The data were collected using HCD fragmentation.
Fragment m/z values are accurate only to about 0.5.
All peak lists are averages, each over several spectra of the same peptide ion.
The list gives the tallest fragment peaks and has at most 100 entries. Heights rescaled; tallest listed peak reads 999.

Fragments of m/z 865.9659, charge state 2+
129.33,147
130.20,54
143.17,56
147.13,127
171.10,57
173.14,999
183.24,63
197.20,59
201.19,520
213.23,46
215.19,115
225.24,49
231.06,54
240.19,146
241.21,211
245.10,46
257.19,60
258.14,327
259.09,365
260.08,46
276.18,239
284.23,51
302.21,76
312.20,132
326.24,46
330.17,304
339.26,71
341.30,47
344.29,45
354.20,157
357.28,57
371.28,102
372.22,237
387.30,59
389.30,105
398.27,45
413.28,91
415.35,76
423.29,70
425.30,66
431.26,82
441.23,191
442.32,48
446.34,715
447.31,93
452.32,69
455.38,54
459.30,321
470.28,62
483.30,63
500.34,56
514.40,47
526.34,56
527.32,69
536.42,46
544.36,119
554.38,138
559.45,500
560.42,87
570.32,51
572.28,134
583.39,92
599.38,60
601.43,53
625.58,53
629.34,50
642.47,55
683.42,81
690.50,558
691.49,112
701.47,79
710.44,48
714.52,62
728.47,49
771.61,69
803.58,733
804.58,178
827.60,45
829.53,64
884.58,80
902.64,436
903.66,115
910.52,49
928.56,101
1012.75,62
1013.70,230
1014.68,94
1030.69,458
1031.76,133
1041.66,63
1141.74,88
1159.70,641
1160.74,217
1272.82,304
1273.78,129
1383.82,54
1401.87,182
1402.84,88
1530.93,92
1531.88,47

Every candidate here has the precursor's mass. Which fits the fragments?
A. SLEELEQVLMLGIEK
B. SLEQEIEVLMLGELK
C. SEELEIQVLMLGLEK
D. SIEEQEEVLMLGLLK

Option A.

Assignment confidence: very high
Fragment ions: 147.13 (y1); 173.14 (a2); 183.24 (b2-H2O); 201.19 (b2); 276.18 (y2); 302.21 (a3); 312.20 (b3-H2O); 330.17 (b3); 371.28 (y3-H2O); 372.22 (y3-NH3); 389.30 (y3); 431.26 (a4); 441.23 (b4-H2O); 446.34 (y4); 447.31 (y4 iso1); 459.30 (b4); 544.36 (a5); 554.38 (b5-H2O); 559.45 (y5); 560.42 (y5 iso1); 572.28 (b5); 683.42 (b6-H2O); 690.50 (y6); 691.49 (y6 iso1); 701.47 (b6); 803.58 (y7); 804.58 (y7 iso1); 829.53 (b7); 884.58 (y8-H2O); 902.64 (y8); 903.66 (y8 iso1); 910.52 (b8-H2O); 928.56 (b8); 1012.75 (y9-H2O); 1013.70 (y9-NH3); 1014.68 (y9-NH3 iso1); 1030.69 (y9); 1031.76 (y9 iso1); 1041.66 (b9); 1141.74 (y10-H2O); 1159.70 (y10); 1160.74 (y10 iso1); 1272.82 (y11); 1273.78 (y11 iso1); 1383.82 (y12-H2O); 1401.87 (y12); 1402.84 (y12 iso1); 1530.93 (y13); 1531.88 (y13 iso1)